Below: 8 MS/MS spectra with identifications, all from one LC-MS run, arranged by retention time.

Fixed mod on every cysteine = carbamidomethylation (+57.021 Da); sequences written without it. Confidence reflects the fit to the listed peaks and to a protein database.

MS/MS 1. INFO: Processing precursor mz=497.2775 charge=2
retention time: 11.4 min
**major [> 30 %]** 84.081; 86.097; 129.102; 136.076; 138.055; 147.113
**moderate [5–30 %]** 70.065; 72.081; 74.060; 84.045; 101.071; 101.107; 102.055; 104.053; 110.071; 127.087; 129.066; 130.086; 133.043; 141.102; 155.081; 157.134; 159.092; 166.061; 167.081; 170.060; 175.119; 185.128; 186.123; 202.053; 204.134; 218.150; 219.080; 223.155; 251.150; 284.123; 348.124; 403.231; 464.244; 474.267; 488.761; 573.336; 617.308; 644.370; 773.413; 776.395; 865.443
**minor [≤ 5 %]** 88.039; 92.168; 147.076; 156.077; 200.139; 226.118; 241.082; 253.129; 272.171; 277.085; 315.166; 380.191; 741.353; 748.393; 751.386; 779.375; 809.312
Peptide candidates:
- KNQEYIAK	confident
Share of listed intensity explained: 53%
Bond coverage: 3 of 7
Order not shown by the fragments: N2-I6
What each peak is:
y1-H2O+: 129.102
Imm-K-NH3: 84.081
Imm-L/I: 86.097
y1+: 147.113
Imm-Y: 136.076
y2+: 218.150
y1-NH3+: 130.086
precursor-NH3++: 488.761
Imm-E-H2O: 84.045
y7+: 865.443
Imm-Q: 101.071
Imm-E: 102.055
a1+: 101.107
b6+: 776.395
y2-H2O+: 200.139
b2-NH3+: 226.118
b6-NH3++: 380.191

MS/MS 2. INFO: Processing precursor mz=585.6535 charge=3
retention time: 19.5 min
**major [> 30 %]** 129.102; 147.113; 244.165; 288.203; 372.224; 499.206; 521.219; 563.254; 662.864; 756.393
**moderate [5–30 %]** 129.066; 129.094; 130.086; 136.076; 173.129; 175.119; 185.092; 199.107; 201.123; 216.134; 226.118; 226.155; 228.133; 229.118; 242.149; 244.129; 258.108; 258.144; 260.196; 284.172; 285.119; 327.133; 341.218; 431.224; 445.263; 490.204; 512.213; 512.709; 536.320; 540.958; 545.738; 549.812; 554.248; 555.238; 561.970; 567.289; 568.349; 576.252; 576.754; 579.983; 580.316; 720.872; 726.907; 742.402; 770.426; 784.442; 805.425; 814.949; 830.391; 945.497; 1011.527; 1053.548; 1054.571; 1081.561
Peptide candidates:
- AGSSKPEASRPLTTGAPK	confident
Share of listed intensity explained: 43%
Bond coverage: 10 of 17
Order not shown by the fragments: P6-E7, A8-T14
What each peak is:
y1-H2O+: 129.102
y13++: 662.864
y4+: 372.224
y2+: 244.165
y1+: 147.113
b16++: 756.393
y17+++: 561.970
y1-NH3+: 130.086
GAP internal: 226.118
y5-H2O++: 228.133
b4-H2O+: 285.119
y2-H2O+: 226.155
b2+: 129.066
b15++: 720.872
y11++: 549.812
y14++: 726.907
b5+: 431.224
y15++: 770.426
y16-NH3++: 805.425

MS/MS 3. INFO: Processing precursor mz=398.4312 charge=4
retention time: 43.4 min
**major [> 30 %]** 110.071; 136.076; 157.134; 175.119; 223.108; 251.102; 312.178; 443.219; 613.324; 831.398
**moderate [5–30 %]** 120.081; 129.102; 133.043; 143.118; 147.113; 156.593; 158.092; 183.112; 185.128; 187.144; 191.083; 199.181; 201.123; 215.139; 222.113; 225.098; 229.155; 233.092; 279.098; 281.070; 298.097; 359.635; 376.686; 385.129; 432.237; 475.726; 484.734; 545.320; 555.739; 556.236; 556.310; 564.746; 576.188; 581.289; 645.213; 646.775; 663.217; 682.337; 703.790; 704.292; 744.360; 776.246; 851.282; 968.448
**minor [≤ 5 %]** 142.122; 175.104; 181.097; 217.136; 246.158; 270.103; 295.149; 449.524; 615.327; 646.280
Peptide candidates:
- ALDYCHSMGIMHR	confident
Share of listed intensity explained: 69%
Bond coverage: 10 of 12
Order not shown by the fragments: A1-L2, G9-I10
What each peak is:
a2+: 157.134
DY-CO internal: 251.102
y3+: 443.219
y1+: 175.119
Imm-Y: 136.076
Imm-H: 110.071
y5+: 613.324
y2+: 312.178
y7+: 831.398
y9++: 564.746
CH internal: 298.097
b2+: 185.128
y6+: 744.360
y8++: 484.734
Imm-C(cam): 133.043
y3++: 222.113
y9-NH3++: 556.236
y8-H2O++: 475.726
y8+: 968.448
y1-NH3+: 158.092
y11++ iso1: 704.292
DYCH internal: 576.188
y9-H2O++: 555.739
HS internal: 225.098
CHS internal: 385.129
y11++: 703.790
y2++: 156.593
DY internal: 279.098
y10++: 646.280
y2-NH3+: 295.149
CH-CO internal: 270.103

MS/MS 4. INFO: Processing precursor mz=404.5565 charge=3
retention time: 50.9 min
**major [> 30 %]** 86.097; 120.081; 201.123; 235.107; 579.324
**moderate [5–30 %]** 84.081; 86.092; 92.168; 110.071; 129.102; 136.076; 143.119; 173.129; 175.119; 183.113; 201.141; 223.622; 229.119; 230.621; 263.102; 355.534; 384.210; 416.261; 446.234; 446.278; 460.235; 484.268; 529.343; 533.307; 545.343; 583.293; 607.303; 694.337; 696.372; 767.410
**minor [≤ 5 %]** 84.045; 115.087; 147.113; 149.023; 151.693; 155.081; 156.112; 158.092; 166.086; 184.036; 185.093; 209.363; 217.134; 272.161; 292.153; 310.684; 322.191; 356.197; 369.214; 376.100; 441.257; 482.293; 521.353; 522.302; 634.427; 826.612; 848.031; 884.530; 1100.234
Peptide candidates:
- FPSLALHPSSR	confident
Share of listed intensity explained: 57%
Bond coverage: 7 of 10
Order not shown by the fragments: S3-L4, P8-S10
What each peak is:
Imm-F: 120.081
SL internal: 201.123
Imm-L/I: 86.097
Imm-H: 110.071
y1+: 175.119
y4+: 446.234
y10+++: 355.534
SL-CO internal: 173.129
y4++: 223.622
y9++: 484.268
y7++: 384.210
SL-H2O internal: 183.113
y5+: 583.293
y7+: 767.410
y6+: 696.372
SLA internal: 272.161
y1-NH3+: 158.092
a2+: 217.134
PSLA internal: 369.214
y5++: 292.153
PSLAL internal: 482.293
PS internal: 185.093

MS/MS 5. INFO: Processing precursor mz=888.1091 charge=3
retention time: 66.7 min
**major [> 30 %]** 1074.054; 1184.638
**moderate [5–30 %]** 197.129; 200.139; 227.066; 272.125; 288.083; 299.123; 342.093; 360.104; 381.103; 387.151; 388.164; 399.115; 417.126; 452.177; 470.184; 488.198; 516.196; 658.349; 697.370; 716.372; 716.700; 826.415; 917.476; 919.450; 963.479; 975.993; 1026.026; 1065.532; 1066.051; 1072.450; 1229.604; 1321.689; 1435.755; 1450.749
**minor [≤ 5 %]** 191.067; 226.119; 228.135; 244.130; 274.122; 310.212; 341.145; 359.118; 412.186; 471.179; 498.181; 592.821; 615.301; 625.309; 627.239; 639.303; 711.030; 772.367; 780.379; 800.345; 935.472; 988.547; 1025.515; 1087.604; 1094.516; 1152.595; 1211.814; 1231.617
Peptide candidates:
- EDDGVPVICQVEHPAVTGNLQTQR	fairly confident
Share of listed intensity explained: 65%
Bond coverage: 11 of 23
Order not shown by the fragments: E1-D3, C9-V11, A15-V16, T17-R24
What each peak is:
y19++: 1074.054
y11+: 1184.638
a5+: 488.198
b4-H2O+: 399.115
b5+: 516.196
b4+: 417.126
y17++: 975.993
DDG internal: 288.083
b3-H2O+: 342.093
y12+: 1321.689
b2-H2O+: 227.066
VP internal: 197.129
y16++: 919.450
y13+: 1450.749
DGV internal: 272.125
y8+: 917.476
PVICQV internal: 697.370
DDGV internal: 387.151
QV-CO internal: 200.139
CQV internal: 388.164
y19-NH3++: 1065.532
b3+: 360.104
y18++ iso1: 1026.026
PVI internal: 310.212
y10+: 1087.604
y18++: 1025.515
IC internal: 274.122
b5-H2O+: 498.181
y11++: 592.821
QV internal: 228.135

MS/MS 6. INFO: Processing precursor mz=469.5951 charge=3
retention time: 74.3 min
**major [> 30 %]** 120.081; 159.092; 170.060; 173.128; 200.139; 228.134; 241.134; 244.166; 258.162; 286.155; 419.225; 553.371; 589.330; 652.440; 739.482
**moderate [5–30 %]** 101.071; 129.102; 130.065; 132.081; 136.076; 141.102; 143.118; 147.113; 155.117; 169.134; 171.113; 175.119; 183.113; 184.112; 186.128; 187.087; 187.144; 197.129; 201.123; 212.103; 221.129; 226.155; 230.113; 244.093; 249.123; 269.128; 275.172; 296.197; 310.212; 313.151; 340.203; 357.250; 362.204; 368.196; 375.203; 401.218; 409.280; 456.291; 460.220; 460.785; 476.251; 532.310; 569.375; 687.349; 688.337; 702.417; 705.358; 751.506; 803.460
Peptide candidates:
- NLFTQTLGLGSQK	confident
Share of listed intensity explained: 34%
Bond coverage: 11 of 12
Order not shown by the fragments: N1-L2
What each peak is:
y6+: 589.330
a2+: 200.139
y4+: 419.225
Imm-F: 120.081
b2+: 228.134
y1-H2O+: 129.102
Imm-Q: 101.071
y1+: 147.113
b3+: 375.203
y7+: 702.417
y5+: 532.310
y3+: 362.204
y8+: 803.460
b6+: 705.358
y4-H2O+: 401.218
b6-H2O+: 687.349
b6-NH3+: 688.337
b4+: 476.251
y2+: 275.172
Probably mixed in: WVVPVLPK (2+), giving y2+ 244.166, b2+ 286.155, y3+ 357.250, y5+ 553.371, y6+ 652.440, y7+ 751.506

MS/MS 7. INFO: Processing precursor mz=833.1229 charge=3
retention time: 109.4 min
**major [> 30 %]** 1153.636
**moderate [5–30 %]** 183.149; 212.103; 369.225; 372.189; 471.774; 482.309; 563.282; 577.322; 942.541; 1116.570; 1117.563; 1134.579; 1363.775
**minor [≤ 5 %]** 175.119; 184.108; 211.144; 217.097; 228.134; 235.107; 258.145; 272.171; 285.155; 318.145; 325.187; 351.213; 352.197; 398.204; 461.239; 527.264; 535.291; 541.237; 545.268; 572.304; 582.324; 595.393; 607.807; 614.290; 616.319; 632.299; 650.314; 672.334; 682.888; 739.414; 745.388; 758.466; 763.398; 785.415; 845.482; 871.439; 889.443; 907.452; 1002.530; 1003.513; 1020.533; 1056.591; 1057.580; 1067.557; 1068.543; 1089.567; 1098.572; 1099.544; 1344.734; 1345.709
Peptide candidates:
- FSTGGLSISGLNPLPNPSYLLPPR	confident
Share of listed intensity explained: 84%
Bond coverage: 16 of 23
Order not shown by the fragments: F1-S2, T3-L6, S9-G10, P13-L14, S18-Y19
What each peak is:
y10+: 1153.636
y3+: 369.225
y8+: 942.541
NP internal: 212.103
b12+: 1134.579
y10++: 577.322
PL-CO internal: 183.149
y4+: 482.309
SGLN internal: 372.189
y8++: 471.774
b12-H2O+: 1116.570
b6+: 563.282
y12+: 1363.775
y5+: 595.393
y9+: 1056.591
y1+: 175.119
y3-NH3+: 352.197
b11-H2O+: 1002.530
b7-H2O+: 632.299
NP-CO internal: 184.108
y7+: 845.482
b6-H2O+: 545.268
b8-H2O+: 745.388
b10+: 907.452
LN internal: 228.134
b8+: 763.398
GLN internal: 285.155
b10-H2O+: 889.443
b11+: 1020.533
PNPSYL internal: 672.334
b2+: 235.107
b7+: 650.314
PSYL internal: 461.239
GLS internal: 258.145
PL internal: 211.144
b3-H2O+: 318.145
a6+: 535.291
y2+: 272.171
LNP internal: 325.187
y13++: 739.414
b2-H2O+: 217.097
y3-H2O+: 351.213

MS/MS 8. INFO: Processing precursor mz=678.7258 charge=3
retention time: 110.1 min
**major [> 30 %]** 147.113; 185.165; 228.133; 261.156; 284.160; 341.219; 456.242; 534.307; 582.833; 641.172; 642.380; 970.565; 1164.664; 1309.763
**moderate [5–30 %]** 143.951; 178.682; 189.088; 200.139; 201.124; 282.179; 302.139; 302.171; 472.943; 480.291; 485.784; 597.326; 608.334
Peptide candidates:
- STIINLLDPPPEVSALINK	fairly confident
Share of listed intensity explained: 72%
Bond coverage: 8 of 18
Order not shown by the fragments: S1-T2, I4-L6, L7-D8, P11-I17
What each peak is:
y10++: 534.307
y9+: 970.565
y11++: 582.833
b3-H2O+: 284.160
y11+: 1164.664
IIN internal: 341.219
IN internal: 228.133
y2+: 261.156
b6+: 642.380
y1+: 147.113
NLLD internal: 456.242
y9++: 485.784
PEVSAL internal: 597.326
IN-CO internal: 200.139
b3+: 302.171
b2+: 189.088

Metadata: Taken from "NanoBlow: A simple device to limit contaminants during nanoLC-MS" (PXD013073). Species of origin: Mus musculus. The study tests a simple gas-curtain device (NanoBlow) that keeps contaminant ions out of the mass spectrometer inlet during nanoLC-MS. A mouse brain tryptic digest was injected repeatedly at two peptide loads to follow contaminant build-up and peptide identifications over many injections. Sample details: material: brain tryptic digest; dose: 100 ng peptide injected. Digestion: trypsin. Fragmentation: HCD; instrument: Q Exactive.